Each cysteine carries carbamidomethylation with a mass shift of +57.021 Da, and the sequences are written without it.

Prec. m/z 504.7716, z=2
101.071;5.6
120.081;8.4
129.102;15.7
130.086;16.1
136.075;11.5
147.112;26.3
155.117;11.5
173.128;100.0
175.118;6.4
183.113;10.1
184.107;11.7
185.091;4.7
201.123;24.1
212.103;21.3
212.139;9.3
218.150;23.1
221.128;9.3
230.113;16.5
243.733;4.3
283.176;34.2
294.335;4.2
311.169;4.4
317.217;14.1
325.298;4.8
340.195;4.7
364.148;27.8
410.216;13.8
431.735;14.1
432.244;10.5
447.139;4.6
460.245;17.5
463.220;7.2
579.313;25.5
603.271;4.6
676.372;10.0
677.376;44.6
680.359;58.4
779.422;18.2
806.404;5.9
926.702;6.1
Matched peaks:
ion	m/z
y6	680.36
internal-TFD	364.15
y1	147.11
y5	579.31
y2-NH3	201.12
y2	218.15
b3-H2O	212.10
y7	779.42
y9-H2O 2+	460.25
b3	230.11
y1-NH3	130.09
y1-H2O	129.10
y8-H2O 2+	431.74
y3	317.22
y4	432.24
F immonium	120.08
internal-VTFD	463.22
a2	101.07
b4-H2O	311.17
Possible peptides:
1. AGTVTFDVAK: 99%
Modified residues: none | Elemental formula: C45H73N11O15 | Calculated monoisotopic mass: 1007.5288 Da | Matched intensity: 53% | Bond coverage: 7 of 9 | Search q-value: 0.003

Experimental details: Proteolytic enzyme: trypsin. The spectra were recorded on Q Exactive. Processing: isotope clusters collapsed and converted to charge 1; other peaks left as measured.